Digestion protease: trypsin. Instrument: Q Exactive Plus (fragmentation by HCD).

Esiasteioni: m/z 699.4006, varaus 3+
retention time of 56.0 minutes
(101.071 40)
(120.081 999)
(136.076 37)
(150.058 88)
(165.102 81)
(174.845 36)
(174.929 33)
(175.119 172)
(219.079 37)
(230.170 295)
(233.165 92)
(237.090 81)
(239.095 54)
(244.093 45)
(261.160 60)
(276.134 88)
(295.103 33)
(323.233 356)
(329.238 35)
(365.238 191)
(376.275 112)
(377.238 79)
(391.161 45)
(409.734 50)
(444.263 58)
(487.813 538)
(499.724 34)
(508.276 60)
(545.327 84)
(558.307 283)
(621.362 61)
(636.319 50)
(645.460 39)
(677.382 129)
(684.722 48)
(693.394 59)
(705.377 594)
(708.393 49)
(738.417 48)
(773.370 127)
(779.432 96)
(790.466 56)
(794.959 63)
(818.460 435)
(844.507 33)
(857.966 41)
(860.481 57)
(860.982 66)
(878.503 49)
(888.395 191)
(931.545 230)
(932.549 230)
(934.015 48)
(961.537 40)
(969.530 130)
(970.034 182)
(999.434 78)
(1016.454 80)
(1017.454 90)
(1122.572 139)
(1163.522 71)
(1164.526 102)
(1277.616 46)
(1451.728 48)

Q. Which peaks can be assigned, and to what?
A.
- 175.12: y1 +R
- 645.46: y3 +LK(+229.16)
- 323.23: y3²⁺
- 487.81: y6²⁺ +ITD
- 545.33: y7²⁺ +D
- 738.42: y11²⁺
- 794.96: y12²⁺ +L
- 860.48: y13²⁺ +M
- 377.24: b1 +(+229.16)-F
- 508.28: b2 +M
- 621.36: b3 +L
- 708.39: b4 +S
- 779.43: b5 +A
- 878.50: b6 +V
- 1122.57: b8 +ED
- 1451.73: b11 +ITD
- 961.54: b13²⁺ +LK(+229.16)
- 844.51: y5-NH3
- 693.39: parent-H2O³⁺
- 120.08: F immonium
- 230.17: whole tag
- 860.98: y13²⁺ M+1

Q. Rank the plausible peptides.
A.
1) (+229.16)-FMLSAVEDITDLK(+229.16)R - high

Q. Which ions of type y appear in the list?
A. y1, y3, y6, y7, y11, y12 and y13.

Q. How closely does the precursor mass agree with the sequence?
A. A theoretical m/z of 699.3990 puts the error at +2.2 ppm.